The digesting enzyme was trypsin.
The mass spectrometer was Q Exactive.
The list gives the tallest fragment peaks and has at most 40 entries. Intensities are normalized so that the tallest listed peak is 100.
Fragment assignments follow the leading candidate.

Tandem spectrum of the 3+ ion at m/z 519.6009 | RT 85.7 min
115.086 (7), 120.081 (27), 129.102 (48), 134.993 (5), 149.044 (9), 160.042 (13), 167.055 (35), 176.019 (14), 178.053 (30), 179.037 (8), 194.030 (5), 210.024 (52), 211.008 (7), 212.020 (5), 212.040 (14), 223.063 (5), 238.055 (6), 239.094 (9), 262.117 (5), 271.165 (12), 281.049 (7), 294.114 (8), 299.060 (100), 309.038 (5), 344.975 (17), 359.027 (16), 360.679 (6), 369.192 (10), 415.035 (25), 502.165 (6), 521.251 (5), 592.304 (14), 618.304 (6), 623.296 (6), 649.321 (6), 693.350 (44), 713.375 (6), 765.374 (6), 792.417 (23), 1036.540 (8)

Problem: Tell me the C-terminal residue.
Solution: Lysine, symbol K.

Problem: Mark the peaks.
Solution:
592.304  y(5)
693.350  y(6) +T
792.417  y(7) +V
1036.540  y(9) +PF
649.321  y(11)²⁺ +FN
713.375  y(12)²⁺ +K
521.251  b(4)
618.304  b(5) +P
765.374  b(6) +F
129.102  y(1)-H2O
120.081  imm. F

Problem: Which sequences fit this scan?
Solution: MKFNPFVTSDRSK
Posterior probability: 0.99